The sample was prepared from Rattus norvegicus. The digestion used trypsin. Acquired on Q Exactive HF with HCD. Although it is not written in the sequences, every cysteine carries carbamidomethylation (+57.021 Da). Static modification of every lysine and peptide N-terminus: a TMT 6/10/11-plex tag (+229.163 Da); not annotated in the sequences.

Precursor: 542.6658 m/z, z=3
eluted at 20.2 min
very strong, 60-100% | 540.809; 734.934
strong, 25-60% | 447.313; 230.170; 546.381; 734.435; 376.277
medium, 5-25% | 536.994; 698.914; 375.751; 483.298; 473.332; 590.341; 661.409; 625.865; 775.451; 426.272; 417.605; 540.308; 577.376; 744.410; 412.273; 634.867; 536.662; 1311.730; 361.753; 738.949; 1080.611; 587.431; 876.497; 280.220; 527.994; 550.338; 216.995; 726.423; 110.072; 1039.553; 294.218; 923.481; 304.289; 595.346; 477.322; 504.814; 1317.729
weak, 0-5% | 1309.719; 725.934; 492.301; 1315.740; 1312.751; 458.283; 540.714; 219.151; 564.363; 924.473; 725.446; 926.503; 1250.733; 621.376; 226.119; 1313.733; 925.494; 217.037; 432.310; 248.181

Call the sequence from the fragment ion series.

The 3+ precursor at m/z 542.6658 corresponds to a neutral mass of 1624.976 Da.

y series, read from the C-terminus, beginning at water plus a proton (19.018):
y1 376.277: +357.259 = K(+229.16)
y2 447.313: +71.036 = A
y3 546.381: +99.068 = V
y4 661.409: +115.028 = D
y5 775.451: +114.042 = N
y6 876.497: +101.046 = T
y7 1039.553: +163.056 = Y
From: last y ion; to: whole peptide (MH+); difference: 586.43 = K(+229.16) with the terminal +229.16

Take a proton (1.007) as the start and read the b series from the N-terminus:
b1 587.431: +586.424 = K(+229.16) with the terminal +229.16
b? 1080.611: +493.180 = a gap, not read here
b? 1250.733: +170.122 = perhaps A + V, or G + L/I (order unknown)
From the final b ion to the full peptide (MH+, water subtracted): 357.24 = K(+229.16)

The assignment is KYTNDVAK, and calculation gives its mass as 1624.976 Da.

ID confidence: 99%
Ions assigned: cleaved tag 230.170, b(1)++ 294.218, b(2)++ 375.751, y(1) 376.277, b(3)++ 426.272, y(2) 447.313, b(4)++ 483.298, prec-H2O+++ 536.662, prec-NH3+++ 536.994, b(5)++ 540.809, y(3) 546.381, b(1) 587.431, b(6)++ 590.341, b(7)++ 625.865, y(4) 661.409, y(5) 775.451, y(6) 876.497, y(7) 1039.553, b(5) 1080.611, b(7) 1250.733